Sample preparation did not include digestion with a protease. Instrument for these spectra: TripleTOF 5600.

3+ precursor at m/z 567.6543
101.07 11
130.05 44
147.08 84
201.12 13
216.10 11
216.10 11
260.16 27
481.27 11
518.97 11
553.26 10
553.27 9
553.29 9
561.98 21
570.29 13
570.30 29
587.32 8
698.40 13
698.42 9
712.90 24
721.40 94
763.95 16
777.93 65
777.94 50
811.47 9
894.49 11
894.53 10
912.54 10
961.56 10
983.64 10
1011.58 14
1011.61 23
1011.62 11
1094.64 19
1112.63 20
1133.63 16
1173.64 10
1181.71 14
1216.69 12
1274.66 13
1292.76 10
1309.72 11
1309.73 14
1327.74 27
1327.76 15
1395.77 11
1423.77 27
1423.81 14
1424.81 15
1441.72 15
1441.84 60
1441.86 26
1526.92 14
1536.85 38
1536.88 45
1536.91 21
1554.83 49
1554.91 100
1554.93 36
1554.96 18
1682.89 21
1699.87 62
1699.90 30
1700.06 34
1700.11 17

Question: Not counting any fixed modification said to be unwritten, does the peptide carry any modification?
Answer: No, nothing to report.

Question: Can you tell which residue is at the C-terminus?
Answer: Glutamine, i.e. Q.

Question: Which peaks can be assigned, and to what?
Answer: 147.08: y1 +Q, 260.16: y2 +L, 570.30: b5, 698.40: b6 +K, 811.47: b7 +L, 912.54: b8 +T, 1011.61: b9 +V, 1112.63: b10 +T, 1327.74: b12 +SQ, 1441.72: b13 +N, 721.40: b13++, 1554.83: b14 +L, 777.93: b14++, 130.05: y1-NH3, 553.27: b5-NH3, 894.53: b8-H2O, 1094.64: b10-H2O, 1181.71: b11-H2O, 1309.72: b12-H2O, 1423.77: b13-H2O, 712.90: b13-NH3++, 1536.85: b14-H2O, 101.07: a1, 561.98: parent-NH3+++, 201.12: TV internal, 216.10: SQ internal

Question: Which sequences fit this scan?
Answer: QGRLDKLTVTSQNLQ
Confidence: confident

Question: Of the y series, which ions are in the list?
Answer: y1 and y2.

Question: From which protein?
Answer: HLA class II histocompatibility antigen gamma chain (CD74, P04233), residues 75 to 89.